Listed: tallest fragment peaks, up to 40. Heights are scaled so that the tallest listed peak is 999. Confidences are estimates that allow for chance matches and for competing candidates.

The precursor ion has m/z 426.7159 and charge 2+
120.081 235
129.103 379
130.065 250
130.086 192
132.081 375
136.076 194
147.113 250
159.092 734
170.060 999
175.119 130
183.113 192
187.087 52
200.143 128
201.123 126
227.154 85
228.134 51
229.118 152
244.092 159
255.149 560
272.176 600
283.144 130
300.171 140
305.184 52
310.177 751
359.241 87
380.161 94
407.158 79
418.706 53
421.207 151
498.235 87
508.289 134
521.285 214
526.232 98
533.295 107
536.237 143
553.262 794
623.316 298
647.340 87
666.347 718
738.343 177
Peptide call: WLNEYK
Conf.: high
Other contenders: n/a
Chemical formula: C41H57N9O11; Calculated mass: 851.4178 Da; Intensity explained: 53%; Bonds covered: 4 of 5; Protein's organism: Homo sapiens; Observed mass: 851.417 Da; Residues whose order the peaks leave open: N3-E4
Explained peaks: 553.262 (y4+), 310.177 (y2+), 159.092 (W immonium), 666.347 (y5+), 272.176 (a2+), 129.103 (y1-H2O+), 147.113 (y1+), 136.076 (Y immonium), 130.086 (y1-NH3+), 244.092 (int(NE)), 421.207 (y3-H2O+), 536.237 (y4-NH3+), 300.171 (b2+), 526.232 (b4-NH3+), 407.158 (int(NEY)), 228.134 (int(LN))

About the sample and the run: organism=Homo sapiens. The peptides result from digestion with trypsin. Fragmentation by HCD.